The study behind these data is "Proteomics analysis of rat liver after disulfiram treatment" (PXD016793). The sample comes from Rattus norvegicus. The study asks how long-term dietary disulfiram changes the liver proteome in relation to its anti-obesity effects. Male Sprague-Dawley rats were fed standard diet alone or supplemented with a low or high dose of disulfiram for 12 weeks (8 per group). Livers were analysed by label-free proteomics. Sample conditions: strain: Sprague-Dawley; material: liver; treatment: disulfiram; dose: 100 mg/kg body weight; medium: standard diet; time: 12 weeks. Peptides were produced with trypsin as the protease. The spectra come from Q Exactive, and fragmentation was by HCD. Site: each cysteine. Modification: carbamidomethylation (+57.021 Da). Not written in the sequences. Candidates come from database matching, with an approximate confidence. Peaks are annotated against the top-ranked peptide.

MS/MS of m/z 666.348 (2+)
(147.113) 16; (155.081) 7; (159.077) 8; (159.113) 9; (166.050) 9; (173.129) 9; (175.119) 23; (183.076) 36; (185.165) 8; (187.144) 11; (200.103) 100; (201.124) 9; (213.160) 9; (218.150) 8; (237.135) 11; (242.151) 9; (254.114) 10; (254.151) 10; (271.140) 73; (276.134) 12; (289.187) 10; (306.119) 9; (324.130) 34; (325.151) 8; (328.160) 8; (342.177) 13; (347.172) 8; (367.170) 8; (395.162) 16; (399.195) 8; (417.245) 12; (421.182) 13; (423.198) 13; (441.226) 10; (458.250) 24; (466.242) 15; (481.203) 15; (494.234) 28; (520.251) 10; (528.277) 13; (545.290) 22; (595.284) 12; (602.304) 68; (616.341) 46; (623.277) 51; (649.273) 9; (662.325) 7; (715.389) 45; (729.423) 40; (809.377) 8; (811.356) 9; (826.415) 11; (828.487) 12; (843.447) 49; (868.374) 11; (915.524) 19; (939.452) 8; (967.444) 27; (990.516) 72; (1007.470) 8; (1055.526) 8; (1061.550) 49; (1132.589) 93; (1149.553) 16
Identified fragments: y1 +R 175.119; y3 +PW 458.250; y5 +GS 602.304; y6 +L 715.389; y7 +Q 843.447; y8 +F 990.516; y9 +A 1061.550; y10 +A 1132.589; b2 +AQ 200.103; b3 +A 271.140; b4 +A 342.177; y3-NH3 441.226; y7-NH3 826.415; b2-NH3 183.076; b3-NH3 254.114; b4-NH3 325.151; QL internal 242.151; FQ internal 276.134; AFQ internal 347.172
Match: AQAAFQLGSPWR, 99%
Mods: none; Calculated monoisotopic mass: 1330.6782 Da; Bonds covered: 8 of 11; Source protein: Aldehyde dehydrogenase, mitochondrial (Aldh2, P11884); Taxon: Rattus norvegicus; Measured neutral mass: 1330.681 Da; Termini: one end was not made by the enzyme